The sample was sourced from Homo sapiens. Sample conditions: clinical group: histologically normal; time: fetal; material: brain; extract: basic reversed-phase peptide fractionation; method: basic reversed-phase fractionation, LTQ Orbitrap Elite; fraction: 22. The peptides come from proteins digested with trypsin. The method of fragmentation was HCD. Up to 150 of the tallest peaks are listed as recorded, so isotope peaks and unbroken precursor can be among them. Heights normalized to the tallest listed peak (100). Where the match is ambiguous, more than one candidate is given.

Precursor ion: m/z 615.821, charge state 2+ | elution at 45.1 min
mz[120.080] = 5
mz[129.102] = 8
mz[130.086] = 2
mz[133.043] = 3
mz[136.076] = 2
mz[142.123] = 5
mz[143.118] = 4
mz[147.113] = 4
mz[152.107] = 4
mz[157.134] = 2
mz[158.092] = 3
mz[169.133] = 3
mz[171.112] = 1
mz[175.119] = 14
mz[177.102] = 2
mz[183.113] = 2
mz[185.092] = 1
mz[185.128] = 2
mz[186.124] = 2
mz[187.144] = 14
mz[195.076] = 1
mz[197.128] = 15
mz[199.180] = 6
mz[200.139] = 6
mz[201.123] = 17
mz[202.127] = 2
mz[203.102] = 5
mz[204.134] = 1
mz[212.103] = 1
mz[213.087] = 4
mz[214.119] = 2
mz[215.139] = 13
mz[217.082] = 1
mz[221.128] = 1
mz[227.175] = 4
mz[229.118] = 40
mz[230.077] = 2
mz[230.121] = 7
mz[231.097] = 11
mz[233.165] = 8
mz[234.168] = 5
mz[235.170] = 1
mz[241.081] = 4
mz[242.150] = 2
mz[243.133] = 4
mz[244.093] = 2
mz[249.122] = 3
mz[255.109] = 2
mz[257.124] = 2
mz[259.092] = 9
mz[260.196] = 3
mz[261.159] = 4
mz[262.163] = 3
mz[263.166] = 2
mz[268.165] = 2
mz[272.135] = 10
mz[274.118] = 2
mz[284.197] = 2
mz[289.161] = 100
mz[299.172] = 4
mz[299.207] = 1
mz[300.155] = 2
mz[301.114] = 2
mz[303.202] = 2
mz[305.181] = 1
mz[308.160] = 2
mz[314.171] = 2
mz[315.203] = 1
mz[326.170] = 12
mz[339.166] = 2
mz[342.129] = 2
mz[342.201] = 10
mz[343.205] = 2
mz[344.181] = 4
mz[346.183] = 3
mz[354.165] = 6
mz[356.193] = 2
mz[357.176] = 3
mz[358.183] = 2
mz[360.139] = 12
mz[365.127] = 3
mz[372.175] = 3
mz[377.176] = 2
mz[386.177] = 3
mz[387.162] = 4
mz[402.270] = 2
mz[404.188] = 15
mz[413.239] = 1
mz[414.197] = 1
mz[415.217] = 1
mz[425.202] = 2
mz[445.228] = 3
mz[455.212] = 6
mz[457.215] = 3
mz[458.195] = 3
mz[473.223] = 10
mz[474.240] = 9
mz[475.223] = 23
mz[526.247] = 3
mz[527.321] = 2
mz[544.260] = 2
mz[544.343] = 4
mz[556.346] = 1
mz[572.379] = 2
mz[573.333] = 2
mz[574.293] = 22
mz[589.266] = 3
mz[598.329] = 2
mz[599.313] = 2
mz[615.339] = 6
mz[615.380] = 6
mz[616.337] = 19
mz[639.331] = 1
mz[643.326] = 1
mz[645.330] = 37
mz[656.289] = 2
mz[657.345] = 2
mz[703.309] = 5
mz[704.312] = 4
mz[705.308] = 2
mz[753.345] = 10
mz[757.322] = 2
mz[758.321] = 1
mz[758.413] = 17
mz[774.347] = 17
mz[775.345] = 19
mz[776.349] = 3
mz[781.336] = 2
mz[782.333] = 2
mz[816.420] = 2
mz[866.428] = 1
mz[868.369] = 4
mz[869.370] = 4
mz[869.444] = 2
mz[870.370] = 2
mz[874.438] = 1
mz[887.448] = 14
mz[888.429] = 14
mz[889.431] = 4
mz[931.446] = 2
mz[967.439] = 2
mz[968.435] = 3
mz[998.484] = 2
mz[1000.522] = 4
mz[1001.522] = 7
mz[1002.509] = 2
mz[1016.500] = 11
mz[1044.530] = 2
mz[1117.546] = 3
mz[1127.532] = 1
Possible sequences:
1. LTEELAVAN[Deamidated]NR	99%
Elemental formula: C51H87N15O20
Matched intensity: 53%
Cleavages seen: 10 of 10
Protein: Protein RUFY3 (RUFY3, Q7L099)
Position in protein: 295-305
What each peak is: int AV-CO 143.118; int LA-CO 157.134; y1-NH3 158.092; int AV 171.112; y1 175.119; int LA 185.128; a2 187.144; b2-H2O 197.128; int TE-CO 203.102; int TE-H2O 213.087; b2 215.139; int N[Deamidated]N 230.077; int TE 231.097; int EE-H2O 241.081; int AVA 242.150; int EL 243.133; int EE 259.092; y2-NH3 272.135; int LAV 284.197; y2 289.161; int AN[Deamidated]N 301.114; int ELA 314.171; b3-H2O 326.170; int TEE-H2O 342.129; b3 344.181; int EEL-H2O 354.165; int AVAN[Deamidated] 357.176; int TEE 360.139; int EEL 372.175; y3-H2O 386.177; y3-NH3 387.162; y3 404.188; int ELAV 413.239; a4 445.228; b4-H2O 455.212; y4-H2O 457.215; y4-NH3 458.195; b4 473.223; y4 475.223; y5 574.293; b6-H2O 639.331; y6 645.330; b6 657.345; y7 758.413; y8-H2O 869.444; y8 887.448; y9-H2O 998.484; y9 1016.500; y10 1117.546